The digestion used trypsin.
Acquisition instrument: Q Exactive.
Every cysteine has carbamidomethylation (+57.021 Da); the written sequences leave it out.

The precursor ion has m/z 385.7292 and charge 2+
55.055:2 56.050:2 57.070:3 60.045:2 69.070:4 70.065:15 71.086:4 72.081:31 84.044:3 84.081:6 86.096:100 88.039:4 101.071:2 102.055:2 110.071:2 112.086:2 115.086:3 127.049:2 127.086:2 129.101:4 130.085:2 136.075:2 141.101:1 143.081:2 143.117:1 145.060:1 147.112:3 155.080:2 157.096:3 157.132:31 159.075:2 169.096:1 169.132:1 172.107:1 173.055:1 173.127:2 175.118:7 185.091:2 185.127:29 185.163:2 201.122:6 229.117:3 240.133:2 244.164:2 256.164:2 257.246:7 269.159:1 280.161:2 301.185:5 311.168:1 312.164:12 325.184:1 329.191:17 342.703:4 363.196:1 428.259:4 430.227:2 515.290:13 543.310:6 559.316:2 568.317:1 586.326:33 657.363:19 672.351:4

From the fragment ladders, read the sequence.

The uncharged mass of the precursor at m/z 385.7292 (2+) is 769.444 Da.

y ladder, read from the C-terminal end, beginning with water plus a proton (19.018):
y1 175.118: +156.100 = R
y3 329.191: +154.073 = a gap that fits G + P (order open)
y4 428.259: +99.068 = V
y5 515.290: +87.031 = S
y6 586.326: +71.036 = A
y7 657.363: +71.037 = A
MH+ - last y ion: 113.09 = L/I

Take a proton (1.007) as the start and read the b series from the N-terminus:
b2 185.127: +184.120 = a gap that fits A + L/I (order open)
b3 256.164: +71.037 = A

So far the sequence reads LAASV[154.073]R, with masses in place of the unread parts. Each L may be isoleucine.

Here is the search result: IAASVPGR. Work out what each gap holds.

PG weighs 154.074, for the gap of 154.073.
Total: 769.445 Da calculated, 769.444 Da from the precursor.

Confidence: confident, 99%
Ion assignments:
- 86.096: Imm-L/I
- 586.326: y(6)
- 72.081: Imm-V
- 157.132: a(2)
- 185.127: b(2)
- 657.363: y(7)
- 329.191: y(3)
- 70.065: Imm-P
- 515.290: y(5)
- 312.164: y(3)-NH3
- 175.118: y(1)
- 428.259: y(4)
- 115.086: AA-CO internal
- 60.045: Imm-S
- 127.086: PG-CO internal
- 256.164: b(3)
- 143.081: AA internal
- 155.080: PG internal
- 159.075: AS internal
- 112.086: Imm-R-NH3
- 568.317: y(6)-H2O
- 325.184: b(4)-H2O
Apparently also in the isolation window: VEIEGPK (2+), giving y(1) 147.112, b(2) 229.117, y(2) 244.164, y(3) 301.185, y(4) 430.227, y(5) 543.310, y(6) 672.351